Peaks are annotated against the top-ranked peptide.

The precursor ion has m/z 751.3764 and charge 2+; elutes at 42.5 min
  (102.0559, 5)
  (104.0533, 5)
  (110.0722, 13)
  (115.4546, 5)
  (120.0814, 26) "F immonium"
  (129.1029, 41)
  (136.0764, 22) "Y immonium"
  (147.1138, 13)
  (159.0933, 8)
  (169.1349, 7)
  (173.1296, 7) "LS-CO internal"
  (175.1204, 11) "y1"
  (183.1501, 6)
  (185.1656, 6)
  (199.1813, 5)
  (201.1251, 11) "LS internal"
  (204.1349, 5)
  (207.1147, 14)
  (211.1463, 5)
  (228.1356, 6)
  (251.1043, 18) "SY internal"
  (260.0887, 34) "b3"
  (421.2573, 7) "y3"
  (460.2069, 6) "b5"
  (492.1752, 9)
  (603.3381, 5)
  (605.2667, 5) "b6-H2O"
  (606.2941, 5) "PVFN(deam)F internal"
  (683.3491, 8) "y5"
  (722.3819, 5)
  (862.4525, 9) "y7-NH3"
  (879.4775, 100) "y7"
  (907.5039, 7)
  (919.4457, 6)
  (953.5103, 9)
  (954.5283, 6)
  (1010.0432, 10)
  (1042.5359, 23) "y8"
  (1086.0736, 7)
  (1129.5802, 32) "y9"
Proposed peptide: SGDLSYPVFN(deam)FVR, 0.95
Formula: C70H100N16O21 | Calculated mass: 1500.7249 Da | Mass error: +8.9 ppm | Matched intensity: 61%

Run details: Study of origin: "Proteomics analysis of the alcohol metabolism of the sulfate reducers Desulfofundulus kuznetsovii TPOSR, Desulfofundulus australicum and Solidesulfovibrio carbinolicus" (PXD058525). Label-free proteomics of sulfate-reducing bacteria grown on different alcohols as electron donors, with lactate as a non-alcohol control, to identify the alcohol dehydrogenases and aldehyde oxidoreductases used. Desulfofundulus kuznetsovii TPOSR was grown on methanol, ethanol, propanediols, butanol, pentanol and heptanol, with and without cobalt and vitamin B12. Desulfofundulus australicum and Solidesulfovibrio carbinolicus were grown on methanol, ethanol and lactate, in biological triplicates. Protease used: trypsin. Fragment spectra were generated by HCD and measured on Orbitrap Exploris 480.